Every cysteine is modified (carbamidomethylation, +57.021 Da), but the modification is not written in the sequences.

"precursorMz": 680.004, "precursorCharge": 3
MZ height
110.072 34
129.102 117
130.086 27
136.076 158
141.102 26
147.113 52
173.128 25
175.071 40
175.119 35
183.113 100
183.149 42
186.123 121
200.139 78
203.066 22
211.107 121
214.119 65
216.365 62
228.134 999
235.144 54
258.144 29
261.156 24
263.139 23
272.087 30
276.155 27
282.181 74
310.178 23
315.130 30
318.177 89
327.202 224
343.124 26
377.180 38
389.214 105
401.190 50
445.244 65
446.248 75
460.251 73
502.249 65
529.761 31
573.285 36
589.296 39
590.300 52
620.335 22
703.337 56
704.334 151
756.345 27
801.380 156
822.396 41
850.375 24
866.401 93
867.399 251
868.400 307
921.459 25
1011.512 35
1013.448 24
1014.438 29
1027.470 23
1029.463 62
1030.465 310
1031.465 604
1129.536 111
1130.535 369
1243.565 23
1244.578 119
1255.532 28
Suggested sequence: DSSALNHSSKPLPMAPEEK [highly likely, 90%]
Mods: none
Elemental formula: C86H140N24O31S
Bond coverage: 8 of 18
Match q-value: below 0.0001
Protein match: Serine/threonine-protein kinase PAK 3 (PAK3, O75914)
Protein's organism: Homo sapiens
Precursor neutral mass: 2036.990 Da
Peak identities:
mz,ion
110.07,imm(H)
129.10,y1-18
130.09,y1-17
147.11,y1
175.07,a2
203.07,b2
258.14,y2-18
272.09,b3-18
276.16,y2
343.12,b4-18
401.19,y7^2
502.25,y4
573.29,y5
704.33,y6
801.38,y7
1011.51,y9
1027.47,b10

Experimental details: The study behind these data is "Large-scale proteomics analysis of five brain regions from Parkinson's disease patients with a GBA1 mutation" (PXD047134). The sample is from Homo sapiens. Recorded for this sample: material: brain tissue; clinical group: idiopathic Parkinson's disease. The protease used was trypsin. The fragmentation method was HCD, and the measurements were made on Q Exactive HF.